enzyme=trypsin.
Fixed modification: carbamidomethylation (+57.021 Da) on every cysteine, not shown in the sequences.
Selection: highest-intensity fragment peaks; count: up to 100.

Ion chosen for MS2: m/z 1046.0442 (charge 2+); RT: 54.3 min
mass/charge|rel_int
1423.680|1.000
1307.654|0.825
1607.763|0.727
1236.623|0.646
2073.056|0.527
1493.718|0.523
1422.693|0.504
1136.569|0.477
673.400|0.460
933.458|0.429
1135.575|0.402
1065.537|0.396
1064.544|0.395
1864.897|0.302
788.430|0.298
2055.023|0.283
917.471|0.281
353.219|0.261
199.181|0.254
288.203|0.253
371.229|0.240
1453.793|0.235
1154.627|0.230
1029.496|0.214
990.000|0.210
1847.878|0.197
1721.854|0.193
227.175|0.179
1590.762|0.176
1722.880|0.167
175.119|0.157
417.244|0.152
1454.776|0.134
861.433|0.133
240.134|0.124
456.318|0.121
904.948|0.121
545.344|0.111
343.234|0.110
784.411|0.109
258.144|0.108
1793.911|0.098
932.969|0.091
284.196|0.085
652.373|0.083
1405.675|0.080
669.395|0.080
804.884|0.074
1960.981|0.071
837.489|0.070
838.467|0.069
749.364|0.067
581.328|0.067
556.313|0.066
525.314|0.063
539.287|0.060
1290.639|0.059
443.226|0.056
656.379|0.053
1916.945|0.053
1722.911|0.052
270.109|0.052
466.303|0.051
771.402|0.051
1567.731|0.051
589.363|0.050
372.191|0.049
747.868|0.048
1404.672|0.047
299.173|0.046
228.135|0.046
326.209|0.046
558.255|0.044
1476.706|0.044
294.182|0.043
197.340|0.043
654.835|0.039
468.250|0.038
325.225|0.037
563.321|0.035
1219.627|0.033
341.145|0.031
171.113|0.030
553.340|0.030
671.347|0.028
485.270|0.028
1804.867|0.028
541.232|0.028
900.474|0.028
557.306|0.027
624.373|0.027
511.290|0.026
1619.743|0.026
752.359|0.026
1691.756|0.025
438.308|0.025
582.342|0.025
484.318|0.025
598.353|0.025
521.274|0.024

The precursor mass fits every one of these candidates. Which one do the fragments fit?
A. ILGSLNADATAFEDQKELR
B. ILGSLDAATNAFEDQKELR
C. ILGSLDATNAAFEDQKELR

The answer is A.

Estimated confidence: secure
Marked peaks: 1307.65 -> y11; 1607.76 -> y14; 1236.62 -> y10; 1493.72 -> y13; 1422.69 -> y12; 1136.57 -> y9+i; 673.40 -> y5; 1135.58 -> y9; 1064.54 -> y8; 1864.90 -> y17; 788.43 -> y6; 917.47 -> y7; 353.22 -> b4-H2O; 199.18 -> a2; 288.20 -> y2; 371.23 -> b4; 1847.88 -> y17-NH3; 227.18 -> b2; 1590.76 -> y14-NH3; 175.12 -> y1; 417.24 -> y3; 240.13 -> internal-KE-H2O; 456.32 -> a5; 545.34 -> y4; 343.23 -> a4; 784.41 -> b8; 258.14 -> internal-KE; 932.97 -> y17(2+); 284.20 -> b3; 652.37 -> b7-NH3; 1405.68 -> y12-NH3; 669.40 -> b7; 1960.98 -> y18-NH3; 581.33 -> b6-NH3; 1290.64 -> y11-NH3; 656.38 -> y5-NH3; 1916.95 -> b18; 466.30 -> b5-H2O; 771.40 -> y6-NH3; 372.19 -> internal-DQK; 1404.67 -> y12-H2O; 299.17 -> internal-LNA; 228.14 -> internal-LN; 1476.71 -> y13-NH3; 171.11 -> internal-LG; 484.32 -> b5; 598.35 -> b6